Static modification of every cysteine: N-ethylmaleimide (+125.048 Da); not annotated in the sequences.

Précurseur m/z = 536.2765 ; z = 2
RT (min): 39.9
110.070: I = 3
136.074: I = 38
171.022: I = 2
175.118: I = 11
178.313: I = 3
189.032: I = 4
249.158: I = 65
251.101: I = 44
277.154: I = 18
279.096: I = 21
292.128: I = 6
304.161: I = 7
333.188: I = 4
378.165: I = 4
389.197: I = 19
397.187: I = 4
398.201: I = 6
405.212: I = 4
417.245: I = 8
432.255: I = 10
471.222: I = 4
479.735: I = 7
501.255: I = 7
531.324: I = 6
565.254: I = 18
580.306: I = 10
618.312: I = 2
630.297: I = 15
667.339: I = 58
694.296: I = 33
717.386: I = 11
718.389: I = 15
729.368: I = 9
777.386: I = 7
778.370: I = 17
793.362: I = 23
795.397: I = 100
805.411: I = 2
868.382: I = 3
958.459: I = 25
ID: LYQSYLER, probability 0.99
Molecular formula: C49H74N12O15 | Theoretical neutral mass: 1070.5397 Da | Precursor mass error: -1.1 ppm | Share of listed intensity explained: 69% | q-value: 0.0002 | Precursor neutral mass: 1070.538 Da
Explained peaks: 795.397 [y_6] | 249.158 [a_2] | 667.339 [y_5] | 251.101 [int(SY)] | 136.074 [immonium Y] | 958.459 [y_7] | 389.197 [y_6-H2O++] | 277.154 [b_2] | 778.370 [y_6-NH3] | 175.118 [y_1] | 580.306 [y_4] | 417.245 [y_3] | 479.735 [y_7++] | 777.386 [y_6-H2O] | 304.161 [y_2] | 292.128 [int(YQ)] | 398.201 [y_6++] | 471.222 [y_7-NH3++] | 405.212 [b_3]

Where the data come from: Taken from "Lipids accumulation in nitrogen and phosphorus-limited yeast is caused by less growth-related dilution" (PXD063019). Species listed for the study: Yarrowia lipolytica and Rhodotorula toruloides. Recorded for this sample: strain: IFO0880; material: cells; method: label-free data-dependent acquisition, Orbitrap Fusion Lumos. Proteins were proteolysed with trypsin. Fragmentation by HCD.